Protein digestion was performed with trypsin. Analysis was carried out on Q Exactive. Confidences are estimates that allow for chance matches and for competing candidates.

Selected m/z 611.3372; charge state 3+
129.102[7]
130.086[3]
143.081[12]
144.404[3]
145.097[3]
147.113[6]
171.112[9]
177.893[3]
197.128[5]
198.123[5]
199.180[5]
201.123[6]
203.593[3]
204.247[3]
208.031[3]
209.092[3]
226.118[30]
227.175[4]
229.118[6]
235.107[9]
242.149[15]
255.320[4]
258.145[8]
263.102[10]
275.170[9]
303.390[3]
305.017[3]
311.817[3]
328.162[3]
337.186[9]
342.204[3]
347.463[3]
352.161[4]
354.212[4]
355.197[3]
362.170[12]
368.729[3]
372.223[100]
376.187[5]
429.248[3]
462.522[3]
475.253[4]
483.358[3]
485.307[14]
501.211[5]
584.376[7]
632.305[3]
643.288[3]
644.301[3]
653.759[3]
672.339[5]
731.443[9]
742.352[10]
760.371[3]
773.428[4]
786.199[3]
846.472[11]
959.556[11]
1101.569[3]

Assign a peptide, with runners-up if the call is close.
1. AAVAGGTTMILDFVIPQK (99%)

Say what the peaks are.
147.113 y1 | 275.170 y2 | 372.223 y3 | 485.307 y4 | 584.376 y5 | 731.443 y6 | 846.472 y7 | 959.556 y8 | 143.081 b2 | 242.149 b3 | 760.371 b9 | 1101.569 b12 | 129.102 y1-H2O | 130.086 y1-NH3 | 258.145 y2-NH3 | 354.212 y3-H2O | 355.197 y3-NH3 | 742.352 b9-H2O | 171.112 internal AV | 198.123 internal PQ-CO | 199.180 internal IL-CO | 201.123 internal LD-CO | 226.118 internal PQ | 227.175 internal IL | 229.118 internal LD | 235.107 internal DF-CO | 263.102 internal DF | 342.204 internal ILD | 362.170 internal DFV | 376.187 internal LDF | 475.253 internal LDFV